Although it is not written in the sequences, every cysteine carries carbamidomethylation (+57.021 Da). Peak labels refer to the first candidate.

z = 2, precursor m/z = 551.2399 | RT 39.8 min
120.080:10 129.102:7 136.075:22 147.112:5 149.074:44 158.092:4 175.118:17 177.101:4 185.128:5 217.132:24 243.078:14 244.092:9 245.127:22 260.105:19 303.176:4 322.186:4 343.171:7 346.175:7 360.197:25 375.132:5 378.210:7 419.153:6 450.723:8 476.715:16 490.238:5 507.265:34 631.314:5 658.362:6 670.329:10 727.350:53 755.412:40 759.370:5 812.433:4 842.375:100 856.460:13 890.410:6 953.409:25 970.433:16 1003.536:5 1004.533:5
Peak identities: 175.118 = y1 | 303.176 = y3 | 360.197 = y4 | 507.265 = y5 | 670.329 = y6 | 727.350 = y7 | 842.375 = y8 | 970.433 = y9 | 260.105 = b2 | 375.132 = b3 | 158.092 = y1-NH3 | 343.171 = y4-NH3 | 490.238 = y5-NH3 | 953.409 = y9-NH3 | 476.715 = y9-H2O 2+ | 243.078 = b2-NH3 | 244.092 = int(QD) | 120.080 = imm(F) | 136.075 = imm(Y)
Top hit: MQDGYFGGAR
Match probability: 99%
Elemental formula: C47H68N14O15S; Monoisotopic mass: 1100.4709 Da; Error: -5.2 ppm; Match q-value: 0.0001; Protein match: Phosphorylase b kinase regulatory subunit alpha, skeletal muscle isoform (Phka1, P18826); Residues: 589-598; Precursor neutral mass: 1100.465 Da; Order taken from the database: G8-A9

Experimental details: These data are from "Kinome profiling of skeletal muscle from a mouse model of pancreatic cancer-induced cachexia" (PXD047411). Sample from Mus musculus. The study examines how pancreatic cancer-induced cachexia changes the active kinome of skeletal muscle. Mice received orthotopic pancreatic cancer cells or a sham surgery. Quadriceps muscle was collected when tumour-bearing mice showed cachexia and was profiled by kinase inhibitor bead enrichment and LC-MS/MS. Protease: trypsin. The instrument was Q Exactive HF, and the fragmentation method was HCD.